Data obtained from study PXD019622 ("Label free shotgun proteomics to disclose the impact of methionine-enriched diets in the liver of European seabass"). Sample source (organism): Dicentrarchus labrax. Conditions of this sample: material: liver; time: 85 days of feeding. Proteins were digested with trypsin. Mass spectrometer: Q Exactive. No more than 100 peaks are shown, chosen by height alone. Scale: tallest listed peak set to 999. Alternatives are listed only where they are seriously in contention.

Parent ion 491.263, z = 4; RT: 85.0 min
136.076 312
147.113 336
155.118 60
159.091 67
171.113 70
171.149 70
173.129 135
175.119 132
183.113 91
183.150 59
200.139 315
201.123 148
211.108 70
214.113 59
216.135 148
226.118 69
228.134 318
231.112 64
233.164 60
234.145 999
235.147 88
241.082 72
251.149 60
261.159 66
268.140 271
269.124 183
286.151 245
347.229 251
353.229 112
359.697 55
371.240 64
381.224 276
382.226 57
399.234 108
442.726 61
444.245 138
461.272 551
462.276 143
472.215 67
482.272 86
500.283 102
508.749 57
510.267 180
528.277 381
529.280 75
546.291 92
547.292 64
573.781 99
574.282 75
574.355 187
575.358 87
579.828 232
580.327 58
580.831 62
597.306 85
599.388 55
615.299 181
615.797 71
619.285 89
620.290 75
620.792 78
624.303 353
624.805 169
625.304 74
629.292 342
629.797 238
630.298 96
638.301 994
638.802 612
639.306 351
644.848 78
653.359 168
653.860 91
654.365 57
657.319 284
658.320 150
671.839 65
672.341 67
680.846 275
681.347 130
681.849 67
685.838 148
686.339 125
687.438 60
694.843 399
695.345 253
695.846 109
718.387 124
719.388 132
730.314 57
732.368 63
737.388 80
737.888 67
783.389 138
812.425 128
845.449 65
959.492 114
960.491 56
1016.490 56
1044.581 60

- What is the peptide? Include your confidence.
  ERLEEFGREELLNISK 0.99

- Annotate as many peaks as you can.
  m/z 147.113: y_1
m/z 234.145: y_2
m/z 347.229: y_3
m/z 461.272: y_4
m/z 574.355: y_5
m/z 687.438: y_6
m/z 579.828: y_10++
m/z 653.359: y_11++
m/z 286.151: b_2
m/z 399.234: b_3
m/z 528.277: b_4
m/z 657.319: b_5
m/z 573.781: b_9++
m/z 638.301: b_10++
m/z 694.843: b_11++
m/z 216.135: y_2-H2O
m/z 444.245: y_4-NH3
m/z 644.848: y_11-NH3++
m/z 268.140: b_2-H2O
m/z 269.124: b_2-NH3
m/z 381.224: b_3-H2O
m/z 510.267: b_4-H2O
m/z 629.292: b_10-H2O++
m/z 685.838: b_11-H2O++
m/z 371.240: a_3
m/z 500.283: a_4
m/z 173.129: int IS-CO
m/z 183.113: int IS-H2O
m/z 200.139: int LN-CO
m/z 201.123: int IS
m/z 228.134: int LN
m/z 472.215: int GREE
m/z 235.147: y_2 iso1
m/z 382.226: b_3-H2O iso1
m/z 462.276: y_4 iso1
m/z 529.280: b_4 iso1
m/z 574.282: b_9++ iso1
m/z 575.358: y_5 iso1
m/z 580.327: y_10++ iso1
m/z 580.831: y_10++ iso2
m/z 629.797: b_10-H2O++ iso1
m/z 630.298: b_10-H2O++ iso2
m/z 638.802: b_10++ iso1
m/z 639.306: b_10++ iso2
m/z 653.860: y_11++ iso1
m/z 654.365: y_11++ iso2
m/z 658.320: b_5 iso1
m/z 686.339: b_11-H2O++ iso1
m/z 695.345: b_11++ iso1
m/z 695.846: b_11++ iso2